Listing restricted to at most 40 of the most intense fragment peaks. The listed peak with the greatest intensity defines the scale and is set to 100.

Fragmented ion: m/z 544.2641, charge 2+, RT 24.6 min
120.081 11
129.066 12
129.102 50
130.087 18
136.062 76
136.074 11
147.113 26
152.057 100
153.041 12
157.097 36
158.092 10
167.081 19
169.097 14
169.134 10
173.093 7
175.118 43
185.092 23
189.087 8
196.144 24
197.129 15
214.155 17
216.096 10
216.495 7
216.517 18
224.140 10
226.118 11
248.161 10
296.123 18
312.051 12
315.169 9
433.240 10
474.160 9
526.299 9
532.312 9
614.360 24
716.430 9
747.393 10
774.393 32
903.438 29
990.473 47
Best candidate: PSEC[+57.0215]APALSR
Estimated probability: 99%
Modifications: carbamidomethylation on C4 | Error: +0.8 ppm | Share of listed intensity explained: 36% | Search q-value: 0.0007 | Species: Proteus mirabilis | Observed mass: 1086.514 Da
Peak annotations:
157.097  a2
158.092  y1-NH3
167.081  b2-H2O
175.118  y1
185.092  b2
296.123  b3-H2O
474.160  b4
526.299  y5-NH3
614.360  y6
774.393  y7
903.438  y8
990.473  y9

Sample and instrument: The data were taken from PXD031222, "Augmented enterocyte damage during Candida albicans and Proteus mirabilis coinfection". Organisms in this study: Candida albicans and Proteus mirabilis HI4320. Sample details: strain: HI4320; medium: KBM cell culture medium; treatment: none (unconditioned medium); time: 5 h. The enzyme used for digestion was trypsin. Mass spectrometer: Q Exactive HF.